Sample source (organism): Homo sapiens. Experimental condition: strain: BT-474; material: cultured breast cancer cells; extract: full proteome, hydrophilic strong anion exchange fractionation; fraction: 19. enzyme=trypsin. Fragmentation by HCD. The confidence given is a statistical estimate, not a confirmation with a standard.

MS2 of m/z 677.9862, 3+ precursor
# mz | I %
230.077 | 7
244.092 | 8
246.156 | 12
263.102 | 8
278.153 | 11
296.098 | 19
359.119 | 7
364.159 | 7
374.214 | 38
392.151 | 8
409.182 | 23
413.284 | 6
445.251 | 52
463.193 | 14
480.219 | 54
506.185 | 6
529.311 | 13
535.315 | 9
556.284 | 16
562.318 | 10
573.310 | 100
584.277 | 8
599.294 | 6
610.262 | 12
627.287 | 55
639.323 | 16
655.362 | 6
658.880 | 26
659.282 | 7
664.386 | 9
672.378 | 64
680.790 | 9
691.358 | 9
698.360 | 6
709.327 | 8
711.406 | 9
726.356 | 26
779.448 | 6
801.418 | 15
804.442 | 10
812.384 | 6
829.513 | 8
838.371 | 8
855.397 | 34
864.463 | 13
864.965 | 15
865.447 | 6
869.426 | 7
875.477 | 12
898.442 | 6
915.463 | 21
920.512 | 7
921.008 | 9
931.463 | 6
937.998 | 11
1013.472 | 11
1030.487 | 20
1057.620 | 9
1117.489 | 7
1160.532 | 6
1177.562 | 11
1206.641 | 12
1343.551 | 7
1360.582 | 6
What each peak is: 246.156 -> y2+, 374.214 -> y4+, 445.251 -> y5+, 573.310 -> y6+, 672.378 -> y7+, 801.418 -> y8+, 915.463 -> y9+, 1030.487 -> y10+, 1177.562 -> y11+, 812.384 -> y15++, 296.098 -> b2+, 409.182 -> b3+, 480.219 -> b4+, 627.287 -> b5+, 726.356 -> b6+, 855.397 -> b7+, 1117.489 -> b9+, 1360.582 -> b11+, 680.790 -> b11++, 556.284 -> y6-NH3+, 898.442 -> y9-NH3+, 1013.472 -> y10-NH3+, 1160.532 -> y11-NH3+, 1343.551 -> b11-NH3+, 599.294 -> a5+, 698.360 -> a6+, 230.077 -> internal-DN, 244.092 -> internal-NE, 263.102 -> internal-FD, 359.119 -> internal-DNE, 506.185 -> internal-EFDN
Best hit: [Carbamyl]-HDIAFVEFDNEVQAGAAR - 0.99
Modifications: carbamylation on the N-terminus; Share of listed intensity explained: 67%; Bond coverage: 14 of 17; Source protein: U1 small nuclear ribonucleoprotein A (SNRPA, P09012)